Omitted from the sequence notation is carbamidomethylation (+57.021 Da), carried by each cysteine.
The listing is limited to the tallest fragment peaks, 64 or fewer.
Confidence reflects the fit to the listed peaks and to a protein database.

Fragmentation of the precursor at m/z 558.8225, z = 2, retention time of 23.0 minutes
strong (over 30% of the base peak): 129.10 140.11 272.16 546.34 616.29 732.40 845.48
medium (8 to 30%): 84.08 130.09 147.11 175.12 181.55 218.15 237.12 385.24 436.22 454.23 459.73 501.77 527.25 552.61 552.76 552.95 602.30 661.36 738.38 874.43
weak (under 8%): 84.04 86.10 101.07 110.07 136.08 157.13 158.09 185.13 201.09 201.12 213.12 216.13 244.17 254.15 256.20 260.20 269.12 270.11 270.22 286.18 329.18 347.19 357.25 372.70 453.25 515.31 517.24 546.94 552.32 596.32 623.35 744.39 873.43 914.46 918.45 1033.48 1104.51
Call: SK[+56.0262]IADGSVKR [fairly high]
Modified residues: propionylation on K2 | Theoretical neutral mass: 1115.6299 Da | Precursor error: +0.5 ppm | Bond coverage: 6 of 9 | Neutral mass: 1115.630 Da
Ions assigned: y1 175.12 | y5 546.34 | y6 661.36 | y7 732.40 | y8 845.48 | y9(2+) 515.31 | b2 272.16 | b3 385.24 | y1-NH3 158.09 | b2-H2O 254.15 | a2 244.17 | a3 357.25 | internal IA-CO 157.13 | internal IA 185.13 | imm. K-NH3 84.08 | imm. L/I 86.10

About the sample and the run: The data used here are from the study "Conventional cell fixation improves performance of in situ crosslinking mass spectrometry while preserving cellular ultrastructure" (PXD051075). The study covers Escherichia coli and Homo sapiens. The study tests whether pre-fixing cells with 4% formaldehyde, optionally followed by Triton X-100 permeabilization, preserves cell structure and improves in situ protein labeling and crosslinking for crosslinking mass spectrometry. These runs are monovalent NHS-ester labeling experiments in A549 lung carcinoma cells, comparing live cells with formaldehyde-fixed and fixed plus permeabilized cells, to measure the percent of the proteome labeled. Sample details: strain: A549; material: cells; treatment: 4% formaldehyde fixation; dose: 1 mM labeling reagent; time: 30 min labeling; medium: Ham's F-12K with 10% FBS. The protein sample was treated with trypsin for digestion. Spectra were recorded on Orbitrap Eclipse using HCD fragmentation.